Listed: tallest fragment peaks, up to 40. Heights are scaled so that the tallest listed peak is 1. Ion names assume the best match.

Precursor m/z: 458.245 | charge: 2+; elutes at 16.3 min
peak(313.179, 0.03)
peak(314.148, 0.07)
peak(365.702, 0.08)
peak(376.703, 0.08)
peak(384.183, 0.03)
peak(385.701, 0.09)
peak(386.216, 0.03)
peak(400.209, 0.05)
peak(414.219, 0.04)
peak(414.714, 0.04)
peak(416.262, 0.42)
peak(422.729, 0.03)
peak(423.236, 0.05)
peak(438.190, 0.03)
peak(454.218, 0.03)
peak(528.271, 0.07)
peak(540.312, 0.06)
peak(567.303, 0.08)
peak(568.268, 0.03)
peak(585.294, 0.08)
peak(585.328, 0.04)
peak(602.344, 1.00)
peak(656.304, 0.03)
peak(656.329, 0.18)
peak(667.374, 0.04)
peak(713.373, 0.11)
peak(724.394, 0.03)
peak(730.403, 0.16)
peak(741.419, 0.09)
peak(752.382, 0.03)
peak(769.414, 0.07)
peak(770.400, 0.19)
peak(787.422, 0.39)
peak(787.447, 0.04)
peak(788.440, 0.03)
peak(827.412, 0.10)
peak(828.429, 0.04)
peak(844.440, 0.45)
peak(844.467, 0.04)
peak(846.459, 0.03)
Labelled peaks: y3 at 416.262; y4 at 602.344; y5 at 730.403; y5++ at 365.702; y6 at 787.422; y7 at 844.440; y7++ at 422.729; b4 at 314.148; b6 at 656.329; b7 at 769.414; y5-NH3 at 713.373; y6-NH3 at 770.400; y6-NH3++ at 385.701; y7-NH3 at 827.412; b7-NH3 at 752.382; a7 at 741.419; int(GQWR) at 528.271
Sequence: AGGQWRLQ (firm)
Chemical formula: C40H62N14O11; Intensity explained: 78%; Protein match: Large ribosomal subunit protein mL52 (Mrpl52, Q9D0Y8); Residues: 22-29; Species: Mus musculus; Observed mass: 914.475 Da; Order taken from the database: none

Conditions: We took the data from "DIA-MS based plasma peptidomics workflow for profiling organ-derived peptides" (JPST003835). Organism: Mus musculus. Recorded for this sample: material: liver; extract: endogenous peptide extract. Digestion protocol: none (no protease). The instrument used was timsTOF HT.